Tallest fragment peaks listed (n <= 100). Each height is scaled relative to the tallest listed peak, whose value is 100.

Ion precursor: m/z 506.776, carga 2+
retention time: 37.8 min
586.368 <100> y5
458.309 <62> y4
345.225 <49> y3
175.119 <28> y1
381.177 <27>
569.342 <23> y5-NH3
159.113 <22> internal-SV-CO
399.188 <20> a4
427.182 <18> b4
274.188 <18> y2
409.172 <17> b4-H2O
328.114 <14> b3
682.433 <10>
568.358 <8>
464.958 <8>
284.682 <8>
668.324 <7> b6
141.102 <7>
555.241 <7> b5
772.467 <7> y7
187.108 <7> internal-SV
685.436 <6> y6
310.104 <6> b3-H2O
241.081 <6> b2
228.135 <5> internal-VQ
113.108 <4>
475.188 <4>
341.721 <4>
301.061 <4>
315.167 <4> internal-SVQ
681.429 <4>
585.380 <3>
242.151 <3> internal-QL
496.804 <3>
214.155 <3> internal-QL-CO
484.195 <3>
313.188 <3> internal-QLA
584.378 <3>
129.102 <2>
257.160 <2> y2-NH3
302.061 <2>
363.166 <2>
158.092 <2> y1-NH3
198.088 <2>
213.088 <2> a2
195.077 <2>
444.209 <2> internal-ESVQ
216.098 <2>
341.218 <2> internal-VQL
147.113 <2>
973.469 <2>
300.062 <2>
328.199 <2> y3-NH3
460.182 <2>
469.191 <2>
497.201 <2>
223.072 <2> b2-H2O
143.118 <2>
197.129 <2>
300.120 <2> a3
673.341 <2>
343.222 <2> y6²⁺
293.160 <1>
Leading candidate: [Gln->pyro-Glu]-QESVQLAVR 99%
Modified residues: cyclisation to pyroglutamate on the N-terminus
Share of listed intensity explained: 77%
Taxon: Homo sapiens
Precursor neutral mass: 1011.537 Da

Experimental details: The sample was obtained from Homo sapiens. The proteins were cleaved with trypsin. Fragmentation method: HCD.